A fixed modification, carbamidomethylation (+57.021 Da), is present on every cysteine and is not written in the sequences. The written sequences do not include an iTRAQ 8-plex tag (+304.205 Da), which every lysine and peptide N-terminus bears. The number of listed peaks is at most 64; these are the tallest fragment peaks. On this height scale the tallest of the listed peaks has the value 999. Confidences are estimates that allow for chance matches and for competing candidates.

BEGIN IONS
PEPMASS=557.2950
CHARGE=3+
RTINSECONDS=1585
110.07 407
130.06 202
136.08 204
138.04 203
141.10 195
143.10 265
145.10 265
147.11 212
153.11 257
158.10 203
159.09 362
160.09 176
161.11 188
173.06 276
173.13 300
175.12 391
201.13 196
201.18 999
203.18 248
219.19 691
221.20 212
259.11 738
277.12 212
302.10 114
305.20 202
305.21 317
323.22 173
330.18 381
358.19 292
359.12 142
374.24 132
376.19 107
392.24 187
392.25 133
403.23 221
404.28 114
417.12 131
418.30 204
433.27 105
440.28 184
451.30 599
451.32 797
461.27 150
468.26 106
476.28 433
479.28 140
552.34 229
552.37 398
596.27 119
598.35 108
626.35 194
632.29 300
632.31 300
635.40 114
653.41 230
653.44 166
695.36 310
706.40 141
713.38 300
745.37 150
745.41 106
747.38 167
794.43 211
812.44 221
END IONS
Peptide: SSFSVIIGGDEVR (99%)
Mods: only the fixed ones
Monoisotopic mass: 1668.8990 Da
Error: -21.4 ppm
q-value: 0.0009
Neutral mass: 1668.863 Da
Order not shown by the fragments: I7-D10, E11-V12
Peak identities: 175.12 y1; 403.23 y3; 745.37 y7; 392.24 b1; 479.28 b2; 626.35 b3; 713.38 b4; 812.44 b5; 461.27 b2-H2O; 695.36 b4-H2O; 794.43 b5-H2O; 598.35 a3; 305.21 tag ion

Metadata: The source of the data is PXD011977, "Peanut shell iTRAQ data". The specimen is from Arachis hypogaea. Experimental condition: run type: fraction series; material: shell; extract: high-pH reversed-phase peptide fraction; itraq channels: mixed treatment conditions. Proteolysis: trypsin. Spectrometer: TripleTOF 5600.